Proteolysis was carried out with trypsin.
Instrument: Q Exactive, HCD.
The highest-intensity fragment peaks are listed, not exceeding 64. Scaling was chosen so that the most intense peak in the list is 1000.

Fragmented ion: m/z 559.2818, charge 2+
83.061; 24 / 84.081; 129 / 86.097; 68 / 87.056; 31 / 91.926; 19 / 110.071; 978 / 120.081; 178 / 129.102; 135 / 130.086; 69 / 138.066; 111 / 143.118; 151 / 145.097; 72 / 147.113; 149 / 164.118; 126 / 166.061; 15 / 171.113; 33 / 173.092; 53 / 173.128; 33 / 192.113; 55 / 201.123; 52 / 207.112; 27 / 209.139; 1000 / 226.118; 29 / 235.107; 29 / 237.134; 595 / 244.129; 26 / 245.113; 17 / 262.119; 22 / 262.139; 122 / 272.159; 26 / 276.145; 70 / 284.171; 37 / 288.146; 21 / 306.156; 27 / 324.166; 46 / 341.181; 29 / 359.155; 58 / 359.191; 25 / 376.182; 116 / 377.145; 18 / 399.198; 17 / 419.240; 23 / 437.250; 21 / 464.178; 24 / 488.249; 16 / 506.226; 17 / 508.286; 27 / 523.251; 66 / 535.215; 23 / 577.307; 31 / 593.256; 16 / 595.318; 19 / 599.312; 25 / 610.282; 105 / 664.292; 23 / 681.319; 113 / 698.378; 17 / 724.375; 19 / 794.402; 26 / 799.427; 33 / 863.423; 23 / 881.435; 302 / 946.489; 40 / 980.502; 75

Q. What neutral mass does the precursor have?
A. By the relation M = (m/z − 1.00728) × 2, M is 1116.549 Da.

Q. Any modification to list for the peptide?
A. No modifications to list.

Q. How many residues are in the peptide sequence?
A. Residues: 10.

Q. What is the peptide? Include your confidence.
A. HVSIASFNDK [90%]

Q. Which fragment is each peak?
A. 84.081 = imm(K-NH3), 86.097 = imm(L/I), 87.056 = imm(N), 110.071 = imm(H), 120.081 = imm(F), 129.102 = y1-H2O, 130.086 = y1-NH3, 147.113 = y1, 173.128 = int(SI-CO), 201.123 = int(SI), 207.112 = int(SF-CO), 209.139 = a2, 235.107 = int(SF), 237.134 = b2, 244.129 = y2-H2O, 245.113 = y2-NH3, 262.119 = int(FN), 262.139 = y2, 272.159 = int(SIA), 306.156 = b3-H2O, 324.166 = b3, 359.155 = y3-NH3, 359.191 = int(SIAS), 376.182 = y3, 377.145 = int(FND), 419.240 = b4-H2O, 437.250 = b4, 464.178 = int(SFND), 506.226 = y4-NH3, 508.286 = b5, 523.251 = y4, 577.307 = b6-H2O, 593.256 = y5-NH3, 595.318 = b6, 610.282 = y5, 664.292 = y6-NH3, 681.319 = y6, 724.375 = b7-H2O, 794.402 = y7, 863.423 = y8-H2O, 881.435 = y8, 980.502 = y9
Probable co-eluting peptide: TAFTVTVDHK/2 at m/z 559.79, with 173.092 = b2, 284.171 = y2, 399.198 = y3, 599.312 = y5, 698.378 = y6, 799.427 = y7